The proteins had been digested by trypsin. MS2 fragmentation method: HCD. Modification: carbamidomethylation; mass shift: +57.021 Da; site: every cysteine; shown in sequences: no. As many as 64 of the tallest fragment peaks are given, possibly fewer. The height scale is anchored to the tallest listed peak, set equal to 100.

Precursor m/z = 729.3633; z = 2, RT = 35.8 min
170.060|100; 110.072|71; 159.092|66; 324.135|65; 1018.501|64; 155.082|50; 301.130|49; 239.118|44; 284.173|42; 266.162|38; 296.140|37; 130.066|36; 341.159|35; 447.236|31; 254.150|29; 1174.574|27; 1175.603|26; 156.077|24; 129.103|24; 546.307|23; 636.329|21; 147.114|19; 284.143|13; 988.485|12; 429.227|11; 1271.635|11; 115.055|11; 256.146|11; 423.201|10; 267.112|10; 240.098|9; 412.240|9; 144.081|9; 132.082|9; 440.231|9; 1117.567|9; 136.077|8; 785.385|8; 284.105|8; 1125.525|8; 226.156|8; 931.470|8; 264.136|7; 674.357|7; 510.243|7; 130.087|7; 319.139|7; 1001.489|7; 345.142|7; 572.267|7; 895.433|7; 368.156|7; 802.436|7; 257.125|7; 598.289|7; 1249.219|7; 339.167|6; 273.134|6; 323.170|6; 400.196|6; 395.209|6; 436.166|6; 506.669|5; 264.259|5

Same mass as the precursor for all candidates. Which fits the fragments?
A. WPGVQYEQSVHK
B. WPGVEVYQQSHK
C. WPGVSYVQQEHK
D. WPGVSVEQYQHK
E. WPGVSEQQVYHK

Candidate E, WPGVSEQQVYHK. b and y ions matched to peaks: 10 for A, 10 for B, 11 for C, 11 for D and 15 for E.

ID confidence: 0.99
Marked peaks:
- imm H, 110.072
- y1-H2O, 129.103
- y1-NH3, 130.087
- imm Y, 136.077
- y1, 147.114
- imm W, 159.092
- internal-PGV, 254.150
- a2, 256.146
- y2-H2O, 266.162
- b2, 284.143
- y2, 284.173
- b3, 341.159
- internal-SEQ, 345.142
- a4, 412.240
- y3-H2O, 429.227
- b4, 440.231
- y3, 447.236
- y4, 546.307
- internal-PGVSEQ, 598.289
- y11++, 636.329
- y5, 674.357
- y6-NH3, 785.385
- y6, 802.436
- y7, 931.470
- y8-NH3, 1001.489
- y8, 1018.501
- y9, 1117.567
- b10, 1174.574
- y11, 1271.635